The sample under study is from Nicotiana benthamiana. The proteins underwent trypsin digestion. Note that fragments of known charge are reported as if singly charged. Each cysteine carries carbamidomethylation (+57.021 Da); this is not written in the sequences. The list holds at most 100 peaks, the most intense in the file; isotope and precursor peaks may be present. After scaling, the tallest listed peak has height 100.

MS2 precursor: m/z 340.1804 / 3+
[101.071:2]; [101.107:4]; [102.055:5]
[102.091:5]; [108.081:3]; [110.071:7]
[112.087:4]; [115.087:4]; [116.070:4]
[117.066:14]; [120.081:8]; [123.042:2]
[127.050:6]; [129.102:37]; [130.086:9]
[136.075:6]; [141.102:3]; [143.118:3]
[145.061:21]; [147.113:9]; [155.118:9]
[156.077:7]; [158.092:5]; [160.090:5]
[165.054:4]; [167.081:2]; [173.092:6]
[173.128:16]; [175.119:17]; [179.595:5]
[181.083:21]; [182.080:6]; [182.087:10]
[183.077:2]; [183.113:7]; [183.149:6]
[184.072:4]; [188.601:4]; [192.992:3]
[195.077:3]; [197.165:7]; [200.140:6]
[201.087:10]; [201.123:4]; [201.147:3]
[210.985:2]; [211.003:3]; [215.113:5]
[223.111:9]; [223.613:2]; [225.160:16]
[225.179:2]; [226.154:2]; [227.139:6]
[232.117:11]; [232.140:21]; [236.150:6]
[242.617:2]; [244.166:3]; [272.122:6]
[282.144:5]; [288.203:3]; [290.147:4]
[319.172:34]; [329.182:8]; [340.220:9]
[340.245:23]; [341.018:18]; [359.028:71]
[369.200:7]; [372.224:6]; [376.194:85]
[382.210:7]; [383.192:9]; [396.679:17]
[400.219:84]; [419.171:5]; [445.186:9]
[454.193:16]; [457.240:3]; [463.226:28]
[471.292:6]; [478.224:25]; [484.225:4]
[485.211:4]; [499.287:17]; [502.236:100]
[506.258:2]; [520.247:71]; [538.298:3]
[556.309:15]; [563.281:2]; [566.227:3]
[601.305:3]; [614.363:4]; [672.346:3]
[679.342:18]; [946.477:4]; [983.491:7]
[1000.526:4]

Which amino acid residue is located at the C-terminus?
That is arginine (R).

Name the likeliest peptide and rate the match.
KAEAVGSGSGR (prob. 0.99)

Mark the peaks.
y6-H2O	502.236
y4	376.194
b4	400.219
y6	520.247
y3	319.172
y5	463.226
GS internal	145.061
y2	232.140
y1	175.119
b5	499.287
b6	556.309
GS-CO internal	117.066
y5++	232.117
AE internal	201.087
y5-H2O++	223.111
b4-NH3	383.192
b3	329.182
b4-H2O	382.210
b2-NH3	183.113
a4	372.224
AE-CO internal	173.092
AEA internal	272.122
b2	200.140
GS-H2O internal	127.050
a5	471.292
immonium E	102.055
y1-NH3	158.092
y4-H2O++	179.595
y2-NH3	215.113
y3++	160.090
immonium R-NH3	112.087
a1	101.107
y4++	188.601
b6-H2O	538.298
y7-H2O	601.305
y8-H2O	672.346
y5-H2O++ M+1	223.613
AE-H2O internal	183.077